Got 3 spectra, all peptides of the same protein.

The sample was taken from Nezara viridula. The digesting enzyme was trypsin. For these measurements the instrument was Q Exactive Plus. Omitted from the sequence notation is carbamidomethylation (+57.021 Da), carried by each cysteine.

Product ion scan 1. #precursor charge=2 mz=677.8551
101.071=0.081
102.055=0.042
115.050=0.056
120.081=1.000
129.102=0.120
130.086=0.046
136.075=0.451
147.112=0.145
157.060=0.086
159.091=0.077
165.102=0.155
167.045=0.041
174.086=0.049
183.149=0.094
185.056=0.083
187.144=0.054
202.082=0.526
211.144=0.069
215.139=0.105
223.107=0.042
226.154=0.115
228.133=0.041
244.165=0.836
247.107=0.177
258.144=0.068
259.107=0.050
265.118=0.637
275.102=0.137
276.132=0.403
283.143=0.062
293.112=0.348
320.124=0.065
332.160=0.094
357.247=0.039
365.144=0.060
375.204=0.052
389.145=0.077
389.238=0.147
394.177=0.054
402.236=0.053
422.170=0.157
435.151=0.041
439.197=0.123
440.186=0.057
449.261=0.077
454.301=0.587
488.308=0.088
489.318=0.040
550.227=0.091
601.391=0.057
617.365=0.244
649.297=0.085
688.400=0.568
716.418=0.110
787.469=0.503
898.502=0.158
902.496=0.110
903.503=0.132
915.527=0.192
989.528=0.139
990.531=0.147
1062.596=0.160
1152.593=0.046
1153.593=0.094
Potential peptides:
1) EYFQVAYPLPK - 99%
Marked peaks:
101.071=0.081 immonium Q
102.055=0.042 a1
115.050=0.056 ?
120.081=1.000 immonium F
129.102=0.120 y1-18
130.086=0.046 y1-17
136.075=0.451 immonium Y
147.112=0.145 y1
157.060=0.086 ?
159.091=0.077 ?
165.102=0.155 ?
167.045=0.041 ?
174.086=0.049 ?
183.149=0.094 internal PL-28
185.056=0.083 ?
187.144=0.054 ?
202.082=0.526 ?
211.144=0.069 internal PL
215.139=0.105 ?
223.107=0.042 ?
226.154=0.115 y2-18
228.133=0.041 internal QV
244.165=0.836 y2
247.107=0.177 ?
258.144=0.068 ?
259.107=0.050 ?
265.118=0.637 a2
275.102=0.137 b2-18
276.132=0.403 internal FQ
283.143=0.062 ?
293.112=0.348 b2
320.124=0.065 ?
332.160=0.094 internal AYP
357.247=0.039 y3
365.144=0.060 ?
375.204=0.052 internal FQV
389.145=0.077 ?
389.238=0.147 ?
394.177=0.054 ?
402.236=0.053 ?
422.170=0.157 b3-18
435.151=0.041 ?
439.197=0.123 internal YFQ
440.186=0.057 ?
449.261=0.077 ?
454.301=0.587 y4
488.308=0.088 ?
489.318=0.040 ?
550.227=0.091 b4-18
601.391=0.057 ?
617.365=0.244 y5
649.297=0.085 b5-18
688.400=0.568 y6
716.418=0.110 ?
787.469=0.503 y7
898.502=0.158 y8-17
902.496=0.110 ?
903.503=0.132 ?
915.527=0.192 y8
989.528=0.139 ?
990.531=0.147 ?
1062.596=0.160 y9
1152.593=0.046 ?
1153.593=0.094 ?

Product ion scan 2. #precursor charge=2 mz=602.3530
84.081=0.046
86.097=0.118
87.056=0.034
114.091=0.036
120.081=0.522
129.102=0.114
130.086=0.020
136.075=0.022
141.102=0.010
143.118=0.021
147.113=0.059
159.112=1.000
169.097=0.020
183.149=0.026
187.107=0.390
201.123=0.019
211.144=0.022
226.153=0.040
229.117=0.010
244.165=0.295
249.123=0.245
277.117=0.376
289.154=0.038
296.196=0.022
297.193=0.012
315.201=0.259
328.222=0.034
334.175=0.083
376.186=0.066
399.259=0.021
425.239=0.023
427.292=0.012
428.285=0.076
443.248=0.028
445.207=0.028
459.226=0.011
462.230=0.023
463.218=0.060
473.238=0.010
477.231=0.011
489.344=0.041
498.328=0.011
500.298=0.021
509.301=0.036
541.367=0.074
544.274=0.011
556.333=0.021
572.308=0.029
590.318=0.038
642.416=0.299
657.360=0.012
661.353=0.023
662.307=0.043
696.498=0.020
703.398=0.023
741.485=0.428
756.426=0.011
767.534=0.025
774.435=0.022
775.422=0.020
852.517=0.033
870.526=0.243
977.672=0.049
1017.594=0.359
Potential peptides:
1) SVFEVTLIAPK - 99%
Marked peaks:
84.081=0.046 immonium K-17
86.097=0.118 immonium L/I
87.056=0.034 ?
114.091=0.036 ?
120.081=0.522 immonium F
129.102=0.114 y1-18
130.086=0.020 y1-17
136.075=0.022 ?
141.102=0.010 ?
143.118=0.021 ?
147.113=0.059 y1
159.112=1.000 a2
169.097=0.020 b2-18
183.149=0.026 ?
187.107=0.390 b2
201.123=0.019 internal VT
211.144=0.022 ?
226.153=0.040 y2-18
229.117=0.010 internal EV
244.165=0.295 y2
249.123=0.245 internal FE-28
277.117=0.376 internal FE
289.154=0.038 ?
296.196=0.022 ?
297.193=0.012 y3-18
315.201=0.259 y3
328.222=0.034 internal TLI
334.175=0.083 b3
376.186=0.066 internal VFE
399.259=0.021 internal TLIA
425.239=0.023 ?
427.292=0.012 internal VTLI
428.285=0.076 y4
443.248=0.028 internal EVTL
445.207=0.028 b4-18
459.226=0.011 ?
462.230=0.023 ?
463.218=0.060 b4
473.238=0.010 ?
477.231=0.011 internal FEVT
489.344=0.041 ?
498.328=0.011 ?
500.298=0.021 y9-18^2
509.301=0.036 y9^2
541.367=0.074 y5
544.274=0.011 b5-18
556.333=0.021 ?
572.308=0.029 ?
590.318=0.038 ?
642.416=0.299 y6
657.360=0.012 ?
661.353=0.023 ?
662.307=0.043 ?
696.498=0.020 ?
703.398=0.023 ?
741.485=0.428 y7
756.426=0.011 ?
767.534=0.025 ?
774.435=0.022 ?
775.422=0.020 ?
852.517=0.033 y8-18
870.526=0.243 y8
977.672=0.049 ?
1017.594=0.359 y9

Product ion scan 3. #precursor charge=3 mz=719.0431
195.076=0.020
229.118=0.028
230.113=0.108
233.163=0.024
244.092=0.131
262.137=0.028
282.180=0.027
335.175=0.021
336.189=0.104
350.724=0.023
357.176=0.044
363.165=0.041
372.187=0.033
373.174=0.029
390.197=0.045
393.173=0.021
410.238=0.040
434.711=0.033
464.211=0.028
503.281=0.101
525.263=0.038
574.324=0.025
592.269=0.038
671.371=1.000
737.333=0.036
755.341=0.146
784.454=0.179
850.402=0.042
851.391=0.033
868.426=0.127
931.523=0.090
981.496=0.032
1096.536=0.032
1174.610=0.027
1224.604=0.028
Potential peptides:
1) TQYAQYLLDQFIPAIQDK - 99%
Marked peaks:
195.076=0.020 ?
229.118=0.028 internal LD
230.113=0.108 b2
233.163=0.024 ?
244.092=0.131 internal DQ
262.137=0.028 y2
282.180=0.027 internal IPA
335.175=0.021 ?
336.189=0.104 y6^2
350.724=0.023 ?
357.176=0.044 internal LDQ
363.165=0.041 internal QYA
372.187=0.033 y3-18
373.174=0.029 y3-17
390.197=0.045 y3
393.173=0.021 b3
410.238=0.040 internal PAIQ
434.711=0.033 ?
464.211=0.028 b4
503.281=0.101 y4
525.263=0.038 internal PAIQD
574.324=0.025 y5
592.269=0.038 b5
671.371=1.000 y6
737.333=0.036 b6-18
755.341=0.146 b6
784.454=0.179 y7
850.402=0.042 b7-18
851.391=0.033 b7-17
868.426=0.127 b7
931.523=0.090 y8
981.496=0.032 b8
1096.536=0.032 b9
1174.610=0.027 y10
1224.604=0.028 b10

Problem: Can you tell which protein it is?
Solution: Aminopeptidase (NEZAVI_LOCUS7688, A0A9P0MPH8).

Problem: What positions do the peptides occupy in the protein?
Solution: SVFEVTLIAPK (241-251), EYFQVAYPLPK (334-344), TQYAQYLLDQFIPAIQDK (630-647).

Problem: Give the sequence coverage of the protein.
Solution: The protein has 951 residues and they cover 40 of them (4%).